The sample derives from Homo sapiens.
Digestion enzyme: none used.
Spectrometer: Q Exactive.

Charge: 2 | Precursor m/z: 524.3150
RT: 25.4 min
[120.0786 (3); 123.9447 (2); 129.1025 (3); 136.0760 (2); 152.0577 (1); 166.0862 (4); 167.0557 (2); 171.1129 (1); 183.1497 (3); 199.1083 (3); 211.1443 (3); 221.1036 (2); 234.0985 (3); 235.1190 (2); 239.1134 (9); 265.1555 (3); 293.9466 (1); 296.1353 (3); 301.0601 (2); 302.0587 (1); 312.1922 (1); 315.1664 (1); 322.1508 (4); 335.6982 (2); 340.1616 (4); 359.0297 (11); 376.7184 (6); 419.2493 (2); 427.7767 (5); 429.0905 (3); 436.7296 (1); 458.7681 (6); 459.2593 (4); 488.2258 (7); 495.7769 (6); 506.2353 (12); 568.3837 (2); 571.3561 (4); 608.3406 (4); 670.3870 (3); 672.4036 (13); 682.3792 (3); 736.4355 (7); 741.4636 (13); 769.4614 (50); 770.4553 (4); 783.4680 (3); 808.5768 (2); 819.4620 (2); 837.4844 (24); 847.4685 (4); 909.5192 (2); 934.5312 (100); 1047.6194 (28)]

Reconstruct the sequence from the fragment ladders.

Precursor neutral mass is 1046.615 Da (m/z 524.3150, charge state 2+).

y fragments, read from the C-terminus, starting with one water and one proton (19.018):
y1 166.0862: +147.0684 = F
y2 265.1555: +99.0693 = V
y? 608.3406: +343.1851 = a stretch of undetermined residues
y? 736.4355: +128.0949 = K
y? 837.4844: +101.0489 = T
y? 934.5312: +97.0468 = P
Step from the final y ion to the whole peptide (MH+): 113.09 = L/I

b series, N-terminal end first, starting from the mass of a proton (1.007):
b2 211.1443: +210.1370 = a gap, perhaps L/I + P
b3 312.1922: +101.0479 = T
b5 568.3837: +256.1915 = a mass that would fit K + K
b7 783.4680: +215.0843 = a gap, perhaps N + T, or Q + S
From the end of the b ladder to the whole peptide (MH+, less water): 246.14 = a gap, perhaps F + V

The complement of y 608.3406 lies 128.09 from b 568.3837: K

Sequence with mass gaps: LPTKK[gap 215.0843]VF. Leu and Ile weigh the same, so both are written L.

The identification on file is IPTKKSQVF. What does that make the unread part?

215.0843: SQ, 215.091 by calculation
Its calculated mass is 1046.612 Da, and the precursor gives 1046.615.

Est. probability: 99%
Matched peaks:
mz,ion
934.5312,y8
1047.6194,precursor
837.4844,y7
736.4355,y6
458.7681,y8-H2O^2
459.2593,y8-NH3^2
166.0862,y1
608.3406,y5
211.1443,b2
183.1497,a2
120.0786,F immonium
783.4680,b7
670.3870,internal PTKKSQ
265.1555,y2
199.1083,internal PT
568.3837,b5
419.2493,y7^2
171.1129,internal PT-CO
315.1664,internal SQV
312.1922,b3